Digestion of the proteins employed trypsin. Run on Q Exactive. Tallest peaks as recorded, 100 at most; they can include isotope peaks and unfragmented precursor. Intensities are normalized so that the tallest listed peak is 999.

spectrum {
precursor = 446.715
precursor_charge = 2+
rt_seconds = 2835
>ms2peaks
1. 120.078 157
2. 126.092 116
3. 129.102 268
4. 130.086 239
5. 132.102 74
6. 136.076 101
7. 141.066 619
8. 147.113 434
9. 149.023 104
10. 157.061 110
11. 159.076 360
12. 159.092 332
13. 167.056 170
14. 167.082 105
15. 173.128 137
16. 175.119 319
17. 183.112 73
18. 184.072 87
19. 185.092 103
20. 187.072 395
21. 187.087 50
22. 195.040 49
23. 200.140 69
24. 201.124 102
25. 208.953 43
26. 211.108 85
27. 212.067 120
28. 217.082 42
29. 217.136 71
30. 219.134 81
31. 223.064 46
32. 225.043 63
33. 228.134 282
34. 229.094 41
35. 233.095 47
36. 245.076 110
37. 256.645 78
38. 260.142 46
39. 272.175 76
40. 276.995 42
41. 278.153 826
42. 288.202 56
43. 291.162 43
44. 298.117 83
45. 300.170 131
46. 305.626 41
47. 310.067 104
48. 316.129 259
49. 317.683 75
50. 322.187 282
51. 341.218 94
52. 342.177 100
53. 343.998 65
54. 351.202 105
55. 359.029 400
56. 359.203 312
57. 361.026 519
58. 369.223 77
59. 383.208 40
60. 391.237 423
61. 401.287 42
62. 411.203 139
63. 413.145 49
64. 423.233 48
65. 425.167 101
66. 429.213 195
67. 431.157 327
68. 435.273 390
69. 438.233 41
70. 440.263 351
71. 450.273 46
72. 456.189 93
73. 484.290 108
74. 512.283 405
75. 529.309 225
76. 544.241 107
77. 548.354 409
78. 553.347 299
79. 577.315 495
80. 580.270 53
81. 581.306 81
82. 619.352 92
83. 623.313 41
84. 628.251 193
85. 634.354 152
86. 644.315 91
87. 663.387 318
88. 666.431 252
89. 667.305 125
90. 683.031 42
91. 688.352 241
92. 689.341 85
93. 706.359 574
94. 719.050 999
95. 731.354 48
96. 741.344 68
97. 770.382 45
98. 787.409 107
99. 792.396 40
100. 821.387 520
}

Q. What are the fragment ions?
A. y1 = 147.113 | y2 = 278.153 | y3 = 391.237 | y4 = 577.315 | y5 = 706.359 | y6 = 821.387 | b2 = 187.072 | y1-H2O = 129.102 | y1-NH3 = 130.086 | y2-H2O = 260.142 | y5-H2O = 688.352 | a2 = 159.076 | EWL-H2O internal = 411.203 | DEW-H2O internal = 413.145 | EWL internal = 429.213 | DEW internal = 431.157 | DEWL internal = 544.241 | immonium W = 159.092

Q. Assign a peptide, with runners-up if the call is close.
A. ADEWLMK [very high, 99%]